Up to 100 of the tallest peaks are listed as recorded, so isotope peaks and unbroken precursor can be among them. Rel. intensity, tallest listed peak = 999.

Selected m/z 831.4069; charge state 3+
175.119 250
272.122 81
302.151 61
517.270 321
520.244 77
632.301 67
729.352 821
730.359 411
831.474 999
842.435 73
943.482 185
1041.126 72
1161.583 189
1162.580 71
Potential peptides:
* GVDFTQPTQSNGVFATLPDGVADR, high, 90%
Mods: none | Elemental formula: C108H166N30O38 | Theoretical neutral mass: 2491.1979 Da | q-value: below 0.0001 | Source protein: Threonine aldolase (MLI01_26260, A0A4Y4B7D6) | Position in protein: 289-312 | Measured neutral mass: 2491.199 Da
Explained peaks: {"175.12": "y1", "272.12": "b3", "517.27": "y5", "520.24": "b5", "632.30": "y6", "729.35": "y7", "730.36": "y7 iso1", "842.44": "y8", "943.48": "y9", "1161.58": "y11", "1162.58": "y11 iso1"}

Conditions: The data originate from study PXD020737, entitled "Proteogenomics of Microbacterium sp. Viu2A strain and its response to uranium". Source species: Microbacterium sp. Conditions of this sample: strain: Viu2A. Protease used: trypsin. Recorded on Q Exactive HF.